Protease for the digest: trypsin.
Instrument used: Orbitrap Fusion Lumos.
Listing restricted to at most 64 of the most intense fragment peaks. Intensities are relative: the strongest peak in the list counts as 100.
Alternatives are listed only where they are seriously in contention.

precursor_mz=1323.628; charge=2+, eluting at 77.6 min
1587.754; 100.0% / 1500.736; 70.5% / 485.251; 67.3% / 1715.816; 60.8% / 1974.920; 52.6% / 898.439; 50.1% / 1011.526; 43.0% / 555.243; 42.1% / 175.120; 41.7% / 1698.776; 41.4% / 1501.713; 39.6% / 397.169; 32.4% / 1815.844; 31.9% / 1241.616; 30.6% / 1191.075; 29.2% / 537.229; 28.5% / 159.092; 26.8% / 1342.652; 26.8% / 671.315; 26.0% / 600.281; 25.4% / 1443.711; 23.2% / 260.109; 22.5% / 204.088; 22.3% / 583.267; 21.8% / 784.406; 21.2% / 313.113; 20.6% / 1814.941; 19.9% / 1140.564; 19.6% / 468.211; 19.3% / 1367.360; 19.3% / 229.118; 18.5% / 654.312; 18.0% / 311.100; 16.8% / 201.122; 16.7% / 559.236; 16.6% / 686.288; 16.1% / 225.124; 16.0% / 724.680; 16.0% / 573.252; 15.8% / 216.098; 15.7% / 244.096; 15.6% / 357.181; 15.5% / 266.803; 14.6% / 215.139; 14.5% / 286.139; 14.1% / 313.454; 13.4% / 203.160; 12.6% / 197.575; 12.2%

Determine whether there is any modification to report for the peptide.
Yes. Mods: carbamidomethylation on C8.

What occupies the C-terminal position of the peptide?
Arginine, i.e. R.

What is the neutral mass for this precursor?
2645.241 Da. Working: subtract the proton mass 1.00728 from the m/z, then multiply by 2.

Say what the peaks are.
175.120	y1
201.122	LD-CO internal
215.139	a2
216.098	QS internal
225.124	b2-H2O
229.118	LD internal
260.109	VC[Carbamidomethyl] internal
286.139	LDG internal
397.169	b4-H2O
468.211	b5-H2O
485.251	y3
555.243	b6-H2O
573.252	b6
600.281	y4
654.312	b7-H2O
671.315	y5
784.406	y6
898.439	y7
1011.526	y8
1140.564	y9
1241.616	y10
1342.652	y11
1443.711	y12
1500.736	y13
1587.754	y14
1698.776	y15-NH3
1715.816	y15
1974.920	y17

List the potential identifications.
ELDGASVC[Carbamidomethyl]VQSGTTTELNLADYFR
Estimated probability: 0.99

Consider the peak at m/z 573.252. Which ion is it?
The signal at m/z 573.252 is annotated b6: the first 6 residues (ELDGAS), charge 1+.

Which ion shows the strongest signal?
m/z 1587.754: y14, the last 14 residues (SGTTTELNLADYFR), charge 1+.